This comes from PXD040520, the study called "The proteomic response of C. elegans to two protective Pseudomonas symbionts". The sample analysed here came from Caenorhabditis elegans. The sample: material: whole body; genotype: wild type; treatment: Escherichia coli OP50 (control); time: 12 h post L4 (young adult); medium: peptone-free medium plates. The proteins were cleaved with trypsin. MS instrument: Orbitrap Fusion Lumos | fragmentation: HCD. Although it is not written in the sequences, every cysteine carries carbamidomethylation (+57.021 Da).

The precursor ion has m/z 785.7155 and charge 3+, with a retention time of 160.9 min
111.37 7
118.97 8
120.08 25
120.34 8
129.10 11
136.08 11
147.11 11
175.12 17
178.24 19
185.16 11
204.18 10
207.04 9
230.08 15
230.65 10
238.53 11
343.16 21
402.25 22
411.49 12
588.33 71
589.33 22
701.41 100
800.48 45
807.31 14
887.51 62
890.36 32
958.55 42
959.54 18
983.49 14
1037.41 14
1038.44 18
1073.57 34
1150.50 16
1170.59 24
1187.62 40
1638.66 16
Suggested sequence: TEDM[Oxidation]SNLTFLNDASVLWNLR
Certainty: 0.99
Elemental formula: C102H159N27O35S; Precursor error: +1.4 ppm; From protein: Myosin-1 (myo-1, P02567); Position in protein: 86-105
Fragment assignments: immonium F (120.08), y1 (175.12), internal-ND (230.08), y3 (402.25), y4 (588.33), y5 (701.41), y6 (800.48), b7 (807.31), y7 (887.51), b8-H2O (890.36), y8 (958.55), y9 (1073.57), b10-H2O (1150.50), y10-NH3 (1170.59), y10 (1187.62)